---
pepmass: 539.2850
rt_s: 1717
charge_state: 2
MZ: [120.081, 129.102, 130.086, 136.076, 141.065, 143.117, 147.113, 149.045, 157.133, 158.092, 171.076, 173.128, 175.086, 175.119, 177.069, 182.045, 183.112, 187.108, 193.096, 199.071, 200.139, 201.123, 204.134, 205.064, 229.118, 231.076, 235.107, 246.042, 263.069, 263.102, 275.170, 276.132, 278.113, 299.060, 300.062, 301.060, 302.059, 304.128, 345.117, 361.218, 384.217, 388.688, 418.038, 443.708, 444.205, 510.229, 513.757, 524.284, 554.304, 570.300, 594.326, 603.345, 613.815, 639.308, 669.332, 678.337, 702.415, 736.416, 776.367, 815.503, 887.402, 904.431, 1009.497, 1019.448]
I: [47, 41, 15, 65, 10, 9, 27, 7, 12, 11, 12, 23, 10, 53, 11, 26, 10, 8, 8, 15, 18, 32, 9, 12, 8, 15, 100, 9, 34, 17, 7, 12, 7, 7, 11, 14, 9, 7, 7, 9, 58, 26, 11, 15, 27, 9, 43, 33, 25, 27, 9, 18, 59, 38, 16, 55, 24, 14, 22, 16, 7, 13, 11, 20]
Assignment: DM(ox)IVTNLGAK
Confidence: 80%
Observed mass: 1076.555 Da
Assigned peaks:
- y1, 147.11
- y3, 275.17
- y6, 603.35
- y7, 702.42
- y8, 815.50
- b2, 263.07
- y1-H2O, 129.10
- y1-NH3, 130.09
- y2-H2O, 200.14
- y2-NH3, 201.12
- b2-CH4SO, 199.07

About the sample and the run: Sample source (organism): Arabidopsis thaliana. Digestion of the proteins employed trypsin. The instrument in this experiment was Orbitrap Exploris 480; ions were fragmented by HCD.